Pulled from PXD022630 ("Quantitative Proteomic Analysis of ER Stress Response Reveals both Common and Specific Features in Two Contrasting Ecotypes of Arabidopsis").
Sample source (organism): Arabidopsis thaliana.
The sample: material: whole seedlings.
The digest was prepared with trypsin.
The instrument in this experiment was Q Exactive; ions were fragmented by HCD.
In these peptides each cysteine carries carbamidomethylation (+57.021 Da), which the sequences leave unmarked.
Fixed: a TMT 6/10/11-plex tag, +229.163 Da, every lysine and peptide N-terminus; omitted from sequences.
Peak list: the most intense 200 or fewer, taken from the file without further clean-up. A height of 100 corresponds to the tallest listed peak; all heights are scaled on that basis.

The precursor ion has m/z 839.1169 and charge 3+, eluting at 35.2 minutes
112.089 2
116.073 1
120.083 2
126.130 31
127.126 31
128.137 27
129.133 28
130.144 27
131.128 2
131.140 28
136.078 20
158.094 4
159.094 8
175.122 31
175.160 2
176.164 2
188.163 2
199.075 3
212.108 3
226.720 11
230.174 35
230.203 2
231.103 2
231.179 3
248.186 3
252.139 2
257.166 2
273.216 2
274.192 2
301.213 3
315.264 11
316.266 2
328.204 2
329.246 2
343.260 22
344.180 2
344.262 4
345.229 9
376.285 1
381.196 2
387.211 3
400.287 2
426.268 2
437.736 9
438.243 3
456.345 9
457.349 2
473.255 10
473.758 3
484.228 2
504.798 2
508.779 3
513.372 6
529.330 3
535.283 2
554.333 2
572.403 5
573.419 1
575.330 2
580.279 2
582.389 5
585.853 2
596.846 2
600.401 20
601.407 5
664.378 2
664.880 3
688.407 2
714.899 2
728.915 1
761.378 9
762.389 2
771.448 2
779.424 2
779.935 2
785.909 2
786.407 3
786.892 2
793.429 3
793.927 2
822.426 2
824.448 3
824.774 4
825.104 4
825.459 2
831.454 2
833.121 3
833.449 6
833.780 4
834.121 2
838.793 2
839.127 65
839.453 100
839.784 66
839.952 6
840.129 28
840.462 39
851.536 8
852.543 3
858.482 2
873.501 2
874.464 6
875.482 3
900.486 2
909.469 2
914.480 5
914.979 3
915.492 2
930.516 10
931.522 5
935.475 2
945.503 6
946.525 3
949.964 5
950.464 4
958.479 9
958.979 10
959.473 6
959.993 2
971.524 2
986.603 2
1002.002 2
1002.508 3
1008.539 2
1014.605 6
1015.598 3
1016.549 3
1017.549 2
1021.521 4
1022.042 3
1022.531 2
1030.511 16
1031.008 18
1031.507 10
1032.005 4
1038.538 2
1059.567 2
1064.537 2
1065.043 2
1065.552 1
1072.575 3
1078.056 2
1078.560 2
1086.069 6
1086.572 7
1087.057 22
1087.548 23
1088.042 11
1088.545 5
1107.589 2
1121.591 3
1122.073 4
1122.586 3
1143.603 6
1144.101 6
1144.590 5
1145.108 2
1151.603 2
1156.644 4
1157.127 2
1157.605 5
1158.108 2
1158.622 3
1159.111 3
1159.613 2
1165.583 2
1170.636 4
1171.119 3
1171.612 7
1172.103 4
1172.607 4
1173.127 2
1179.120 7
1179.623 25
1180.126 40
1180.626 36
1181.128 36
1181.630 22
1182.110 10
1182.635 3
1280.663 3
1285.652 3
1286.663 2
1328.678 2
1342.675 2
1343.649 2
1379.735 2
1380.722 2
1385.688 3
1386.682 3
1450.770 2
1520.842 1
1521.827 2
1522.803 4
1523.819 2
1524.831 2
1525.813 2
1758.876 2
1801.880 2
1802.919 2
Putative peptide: LIGSPPGYVGYTEGGQLTEAVR + a sodium ion in place of a proton (+21.982 Da) (site open)
ID confidence: strong, 90%
Annotation:
- Imm-R-NH3, 112.089
- tag reporter, 126.130
- tag reporter, 127.126
- tag reporter, 128.137
- tag reporter, 129.133
- tag reporter, 130.144
- tag reporter, 131.140
- Imm-Y, 136.078
- y1-NH3, 158.094
- y1, 175.122
- tag ion, 230.174
- internal-TE, 231.103
- tag ion iso1, 231.179
- internal-PPG, 252.139
- y2-NH3, 257.166
- y2, 274.192
- a1, 315.264
- a1 iso1, 316.266
- y3-NH3, 328.204
- b1, 343.260
- b1 iso1, 344.262
- y3, 345.229
- b2, 456.345
- b2 iso1, 457.349
- b3, 513.372
- a4, 572.403
- y5, 575.330
- b4-H2O, 582.389
- b4, 600.401
- b4 iso1, 601.407
- y6, 688.407
- prec-H2O+++, 833.121
- prec-NH3+++, 833.449
- prec-NH3+++ iso1, 833.780
- prec-NH3+++ iso2, 834.121
- prec+++, 839.127
- prec+++ iso1, 839.453
- prec+++ iso2, 839.784
- prec+++ iso3, 840.129
- b7, 851.536
- b7 iso1, 852.543
- y8, 873.501
- y9, 930.516
- y9 iso1, 931.522
- y18-NH3++, 949.964
- y18-NH3++ iso1, 950.464
- y18++, 958.479
- y18++ iso1, 958.979
- y18++ iso2, 959.473
- a8, 986.603
- y19++, 1002.002
- y19++ iso1, 1002.508
- b8, 1014.605
- b8 iso1, 1015.598
- y20-H2O++, 1021.521
- y20++, 1030.511
- y20++ iso1, 1031.008
- y20++ iso2, 1031.507
- y20++ iso3, 1032.005
- y10-NH3, 1064.537
- y10-NH3 iso1, 1065.552
- y21-H2O++, 1078.056
- y21-H2O++ iso1, 1078.560
- y21++, 1087.057
- y21++ iso1, 1087.548
- y21++ iso2, 1088.042
- y21++ iso3, 1088.545
- y11-NH3, 1165.583
- y13-NH3, 1385.688
- y13-NH3 iso1, 1386.682
- y17-NH3, 1801.880